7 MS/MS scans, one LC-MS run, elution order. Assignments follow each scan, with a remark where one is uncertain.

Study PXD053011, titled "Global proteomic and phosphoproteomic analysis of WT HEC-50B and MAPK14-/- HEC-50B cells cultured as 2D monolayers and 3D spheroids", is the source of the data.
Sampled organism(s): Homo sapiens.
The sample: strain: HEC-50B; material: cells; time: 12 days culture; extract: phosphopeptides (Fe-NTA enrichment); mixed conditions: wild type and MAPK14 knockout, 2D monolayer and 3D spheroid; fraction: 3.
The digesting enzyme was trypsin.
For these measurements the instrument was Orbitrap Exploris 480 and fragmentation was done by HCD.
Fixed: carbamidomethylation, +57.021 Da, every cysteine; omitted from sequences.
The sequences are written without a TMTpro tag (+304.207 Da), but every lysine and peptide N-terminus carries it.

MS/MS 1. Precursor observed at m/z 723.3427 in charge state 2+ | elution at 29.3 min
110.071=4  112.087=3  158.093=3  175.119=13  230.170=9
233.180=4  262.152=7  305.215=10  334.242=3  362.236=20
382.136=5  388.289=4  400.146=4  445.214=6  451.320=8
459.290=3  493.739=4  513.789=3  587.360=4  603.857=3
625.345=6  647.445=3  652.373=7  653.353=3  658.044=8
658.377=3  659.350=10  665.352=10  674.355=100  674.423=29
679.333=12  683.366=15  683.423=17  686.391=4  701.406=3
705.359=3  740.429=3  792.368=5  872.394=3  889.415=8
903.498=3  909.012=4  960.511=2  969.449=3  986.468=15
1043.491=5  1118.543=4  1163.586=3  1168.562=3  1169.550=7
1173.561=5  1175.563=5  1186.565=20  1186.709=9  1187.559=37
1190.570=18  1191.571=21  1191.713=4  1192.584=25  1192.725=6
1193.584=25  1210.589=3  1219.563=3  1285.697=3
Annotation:
- 175.12: y1
- 262.15: y2
- 362.24: b1
- 459.29: b2
- 740.43: b5
- 903.50: b6
- 960.51: b7
- 158.09: y1-NH3
- 445.21: y5-H3PO4
- 792.37: y8-H3PO4
- 889.42: y9-H3PO4
- 986.47: y10-H3PO4
- 493.74: y10-H3PO4²⁺
- 334.24: a1
- 674.36: parent-H3PO4²⁺
- 112.09: immonium R-NH3
- 305.22: cleaved tag
Top hit: GPPPSYGGS(ph)SR
Est. probability: 90%
Alternative assignments: GPPPSYGGSS(ph)R [5%]
Same sequence; the site is what is uncertain.

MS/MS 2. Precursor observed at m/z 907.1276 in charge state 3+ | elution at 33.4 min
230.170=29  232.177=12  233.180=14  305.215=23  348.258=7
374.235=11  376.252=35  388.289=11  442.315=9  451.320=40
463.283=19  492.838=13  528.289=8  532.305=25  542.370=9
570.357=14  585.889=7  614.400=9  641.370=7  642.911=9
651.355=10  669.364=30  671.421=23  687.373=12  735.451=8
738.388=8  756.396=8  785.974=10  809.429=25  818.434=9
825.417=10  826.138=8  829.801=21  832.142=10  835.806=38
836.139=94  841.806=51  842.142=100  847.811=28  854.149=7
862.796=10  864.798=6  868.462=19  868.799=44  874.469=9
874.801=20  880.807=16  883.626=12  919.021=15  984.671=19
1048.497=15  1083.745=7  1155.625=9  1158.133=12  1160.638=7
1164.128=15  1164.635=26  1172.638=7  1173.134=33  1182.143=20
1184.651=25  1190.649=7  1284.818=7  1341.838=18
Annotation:
- 451.32: y1
- 883.63: y2
- 442.32: y2²⁺
- 984.67: y3
- 492.84: y3²⁺
- 1083.75: y4
- 542.37: y4²⁺
- 585.89: y5²⁺
- 614.40: y6²⁺
- 1284.82: y7
- 642.91: y7²⁺
- 1341.84: y8
- 671.42: y8²⁺
- 735.45: y9²⁺
- 785.97: y10²⁺
- 376.25: b1
- 463.28: b2
- 687.37: b4
- 532.31: b3-H2O
- 669.36: b4-H2O
- 756.40: b5-H3PO4
- 348.26: a1
- 874.47: parent-H3PO4³⁺
- 305.22: cleaved tag
- 874.80: parent-H3PO4³⁺+i
Top hit: ASSHS(ph)S(ph)QTQGGGSVTKK
Est. probability: 85%
Alternative assignments: ASS(ph)HSS(ph)QTQGGGSVTKK [10%]
Same sequence; the site is what is uncertain.

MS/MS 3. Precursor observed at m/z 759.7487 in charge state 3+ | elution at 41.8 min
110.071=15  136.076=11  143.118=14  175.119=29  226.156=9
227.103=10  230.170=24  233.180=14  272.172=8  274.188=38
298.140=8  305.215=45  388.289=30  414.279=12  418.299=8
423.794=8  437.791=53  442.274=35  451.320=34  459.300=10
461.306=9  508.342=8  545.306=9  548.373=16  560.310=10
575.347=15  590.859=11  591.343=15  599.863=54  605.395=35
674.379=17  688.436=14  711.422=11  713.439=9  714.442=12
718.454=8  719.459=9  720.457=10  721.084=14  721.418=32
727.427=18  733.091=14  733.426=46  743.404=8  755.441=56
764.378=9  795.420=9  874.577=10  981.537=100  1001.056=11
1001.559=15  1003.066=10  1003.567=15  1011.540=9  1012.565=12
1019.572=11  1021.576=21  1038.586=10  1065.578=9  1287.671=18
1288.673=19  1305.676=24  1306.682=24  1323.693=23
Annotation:
- 175.12: y1
- 274.19: y2
- 545.31: y5
- 755.44: y7
- 981.54: y9
- 442.27: b1
- 874.58: b2
- 437.79: b2²⁺
- 1305.68: y13-H3PO4
- 599.86: b6-H3PO4²⁺
- 1003.07: b14-H3PO4²⁺
- 414.28: a1
- 110.07: immonium H
- 305.22: cleaved tag
- 1003.57: b14-H3PO4²⁺+i
- 1306.68: y13-H3PO4+i
Top hit: HKPGST(ph)PEPIAAEVR
Est. probability: 85%
Alternative assignments: HKPGS(ph)TPEPIAAEVR [10%]
Same sequence; the site is what is uncertain.

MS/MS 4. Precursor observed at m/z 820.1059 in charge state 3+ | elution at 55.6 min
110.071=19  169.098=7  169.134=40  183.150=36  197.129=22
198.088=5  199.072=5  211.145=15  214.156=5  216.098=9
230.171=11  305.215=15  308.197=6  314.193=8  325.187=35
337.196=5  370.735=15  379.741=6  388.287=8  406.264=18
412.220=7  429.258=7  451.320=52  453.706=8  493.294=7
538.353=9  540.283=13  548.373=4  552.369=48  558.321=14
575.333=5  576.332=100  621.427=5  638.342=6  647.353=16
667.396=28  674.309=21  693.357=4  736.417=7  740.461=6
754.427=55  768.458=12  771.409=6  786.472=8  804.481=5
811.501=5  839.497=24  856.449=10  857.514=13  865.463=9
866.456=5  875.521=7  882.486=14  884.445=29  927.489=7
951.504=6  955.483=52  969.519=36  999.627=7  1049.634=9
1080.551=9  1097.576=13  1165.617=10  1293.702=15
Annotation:
- 451.32: y1
- 552.37: y2
- 667.40: y3
- 754.43: y4
- 882.49: y5
- 969.52: y6
- 1097.58: y7
- 1293.70: y9
- 647.35: y9²⁺
- 406.26: b1
- 493.29: b2
- 674.31: b3
- 884.45: b5
- 955.48: b6
- 1165.62: b8
- 736.42: y4-H2O
- 865.46: y5-NH3
- 951.50: y6-H2O
- 1080.55: y7-NH3
- 540.28: y7-H2O²⁺
- 638.34: y9-H2O²⁺
- 576.33: b3-H3PO4
- 786.47: b5-H3PO4
- 857.51: b6-H3PO4
- 856.45: a5
- 927.49: a6
- 169.10: AP internal
- 169.13: PV-CO internal
- 183.15: PL-CO internal
- 197.13: PV internal
- 198.09: QS-H2O internal
- 211.15: PL internal
- 216.10: QS internal
- 308.20: PLP internal
- 325.19: PVQ internal
- 412.22: PVQS internal
- 305.22: cleaved tag
Top hit: TST(ph)PLAPLPVQSQSDTK
Est. probability: 95%

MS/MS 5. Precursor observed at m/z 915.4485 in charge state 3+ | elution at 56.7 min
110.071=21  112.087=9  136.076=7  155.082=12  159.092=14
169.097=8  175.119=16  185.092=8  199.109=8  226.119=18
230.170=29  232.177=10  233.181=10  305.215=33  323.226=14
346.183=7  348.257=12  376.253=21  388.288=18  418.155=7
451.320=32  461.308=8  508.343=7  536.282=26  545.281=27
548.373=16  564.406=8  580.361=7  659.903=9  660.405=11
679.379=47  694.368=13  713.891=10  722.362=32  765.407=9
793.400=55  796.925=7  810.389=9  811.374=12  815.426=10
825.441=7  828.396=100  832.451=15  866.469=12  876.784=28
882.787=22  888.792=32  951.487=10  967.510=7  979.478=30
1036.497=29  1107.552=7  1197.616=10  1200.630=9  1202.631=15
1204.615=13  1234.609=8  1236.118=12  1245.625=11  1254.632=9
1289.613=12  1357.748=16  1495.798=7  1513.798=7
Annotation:
- 175.12: y1
- 346.18: y3
- 545.28: y5
- 828.40: y8
- 1357.75: y10
- 679.38: y10²⁺
- 376.25: b1
- 536.28: b2
- 722.36: b3
- 793.40: b4
- 979.48: b5
- 1036.50: b6
- 810.39: y8-H2O
- 811.37: y8-NH3
- 713.89: y11-H3PO4²⁺
- 1513.80: y12-H3PO4
- 1289.61: b9-H3PO4
- 348.26: a1
- 694.37: a3
- 765.41: a4
- 951.49: a5
- 882.79: parent-H3PO4³⁺
- 155.08: GP internal
- 185.09: PS internal
- 418.16: CWA internal
- 112.09: immonium R-NH3
- 159.09: immonium W
- 305.22: cleaved tag
Top hit: ACWAWGPSS(ph)PKPGEAQNGR
Est. probability: 98%

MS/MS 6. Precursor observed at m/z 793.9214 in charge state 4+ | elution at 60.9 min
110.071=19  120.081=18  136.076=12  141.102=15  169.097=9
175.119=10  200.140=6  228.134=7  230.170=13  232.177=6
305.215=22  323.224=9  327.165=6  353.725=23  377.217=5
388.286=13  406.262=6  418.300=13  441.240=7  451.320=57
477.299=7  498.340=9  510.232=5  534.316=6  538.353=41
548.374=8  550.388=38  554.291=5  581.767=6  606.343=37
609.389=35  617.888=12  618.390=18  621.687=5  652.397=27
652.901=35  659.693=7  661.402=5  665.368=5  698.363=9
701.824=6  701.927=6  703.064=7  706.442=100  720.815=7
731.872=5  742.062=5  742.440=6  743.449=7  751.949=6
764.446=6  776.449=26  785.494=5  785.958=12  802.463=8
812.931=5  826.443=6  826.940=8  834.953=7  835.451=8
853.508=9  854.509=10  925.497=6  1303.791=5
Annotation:
- 451.32: y1
- 538.35: y2
- 609.39: y3
- 706.44: y4
- 353.73: y4²⁺
- 853.51: y5
- 406.26: b1
- 477.30: b2
- 606.34: b3
- 802.46: b5
- 617.89: b6²⁺
- 1303.79: b7-H3PO4
- 652.40: b7-H3PO4²⁺
- 834.95: b10-H3PO4²⁺
- 141.10: PA-CO internal
- 169.10: PA internal
- 200.14: NL-CO internal
- 228.13: NL internal
- 327.17: PTQ internal
- 554.29: PTQNL internal
- 120.08: immonium F
- 305.22: cleaved tag
- 618.39: b6²⁺+i
- 652.90: b7-H3PO4²⁺+i
- 835.45: b10-H3PO4²⁺+i
- 854.51: y5+i
Top hit: TAEPVKS(ph)PTS(ph)PTQNLFPASK
Est. probability: 80%
Alternative assignments: TAEPVKS(ph)PT(ph)SPTQNLFPASK [10%]
Same sequence; the site is what is uncertain.

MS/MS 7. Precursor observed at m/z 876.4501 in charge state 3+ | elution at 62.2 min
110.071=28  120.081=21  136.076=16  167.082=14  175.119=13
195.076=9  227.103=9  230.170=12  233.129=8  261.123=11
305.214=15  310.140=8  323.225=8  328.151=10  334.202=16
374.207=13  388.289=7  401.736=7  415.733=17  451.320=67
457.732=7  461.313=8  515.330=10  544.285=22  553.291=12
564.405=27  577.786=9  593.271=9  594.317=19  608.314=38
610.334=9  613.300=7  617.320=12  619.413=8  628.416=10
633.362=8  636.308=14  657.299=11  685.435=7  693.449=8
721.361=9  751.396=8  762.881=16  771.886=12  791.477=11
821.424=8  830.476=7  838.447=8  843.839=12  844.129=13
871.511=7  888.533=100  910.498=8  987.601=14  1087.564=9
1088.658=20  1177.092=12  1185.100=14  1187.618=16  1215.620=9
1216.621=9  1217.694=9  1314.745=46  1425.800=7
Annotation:
- 175.12: y1
- 515.33: y4
- 628.42: y5
- 791.48: y6
- 888.53: y7
- 987.60: y8
- 1088.66: y9
- 1217.69: y10
- 1314.75: y11
- 461.31: b1
- 593.27: b7²⁺
- 657.30: b8²⁺
- 871.51: y7-NH3
- 334.20: b3-H3PO4²⁺
- 415.73: b4-H3PO4²⁺
- 1087.56: b7-H3PO4
- 544.29: b7-H3PO4²⁺
- 1215.62: b8-H3PO4
- 608.31: b8-H3PO4²⁺
- 721.36: b10-H3PO4²⁺
- 771.89: b11-H3PO4²⁺
- 821.42: b12-H3PO4²⁺
- 227.10: PE internal
- 233.13: PY-CO internal
- 261.12: PY internal
- 310.14: PET-H2O internal
- 328.15: PET internal
- 374.21: PYL internal
- 110.07: immonium H
- 136.08: immonium Y
- 305.21: cleaved tag
- 1216.62: b8-H3PO4+i
Top hit: RHS(ph)YAGEQPETVPYLLLNR
Est. probability: 99%